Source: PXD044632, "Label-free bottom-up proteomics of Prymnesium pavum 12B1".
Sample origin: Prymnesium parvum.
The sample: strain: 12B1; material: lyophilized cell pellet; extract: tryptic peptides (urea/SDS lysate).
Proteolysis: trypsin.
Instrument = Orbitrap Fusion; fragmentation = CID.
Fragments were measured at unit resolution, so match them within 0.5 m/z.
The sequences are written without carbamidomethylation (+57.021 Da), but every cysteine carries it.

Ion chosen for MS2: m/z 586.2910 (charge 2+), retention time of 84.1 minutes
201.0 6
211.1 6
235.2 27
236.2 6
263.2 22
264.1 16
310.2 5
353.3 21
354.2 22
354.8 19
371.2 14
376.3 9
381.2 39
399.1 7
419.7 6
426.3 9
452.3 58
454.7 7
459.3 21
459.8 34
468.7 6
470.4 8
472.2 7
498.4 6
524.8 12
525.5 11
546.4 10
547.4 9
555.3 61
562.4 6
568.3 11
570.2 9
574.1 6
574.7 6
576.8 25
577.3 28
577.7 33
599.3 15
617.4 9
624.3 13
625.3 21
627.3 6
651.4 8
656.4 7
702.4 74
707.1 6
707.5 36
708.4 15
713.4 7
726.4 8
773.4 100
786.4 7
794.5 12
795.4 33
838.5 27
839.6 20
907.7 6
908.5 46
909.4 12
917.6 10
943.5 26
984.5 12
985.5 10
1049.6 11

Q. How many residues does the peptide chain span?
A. Its length is 11 residues.

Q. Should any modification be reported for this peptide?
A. None.

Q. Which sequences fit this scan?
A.
#1 EVGLAFGGMYK, very strong

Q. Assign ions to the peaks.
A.
* 201.0 = a2
* 211.1 = b2-18
* 310.2 = y2
* 371.2 = a4
* 381.2 = b4-18
* 399.1 = b4
* 452.3 = b5-18
* 470.4 = b5
* 472.2 = y9(2+)
* 498.4 = y4
* 555.3 = y5
* 577.7 = precursor-18(2+)
* 599.3 = b6-18
* 617.4 = b6
* 656.4 = b7-18
* 702.4 = y6
* 713.4 = b8-18
* 773.4 = y7
* 943.5 = y9

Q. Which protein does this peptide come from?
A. Uncharacterized protein (AB1Y20_001295, A0AB34K7E0), residues 297 to 307.

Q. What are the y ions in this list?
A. y2, y4, y5, y6, y7 and y9.

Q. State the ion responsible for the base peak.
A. m/z 773.4 = y7; the last 7 residues (AFGGMYK), charge 1+.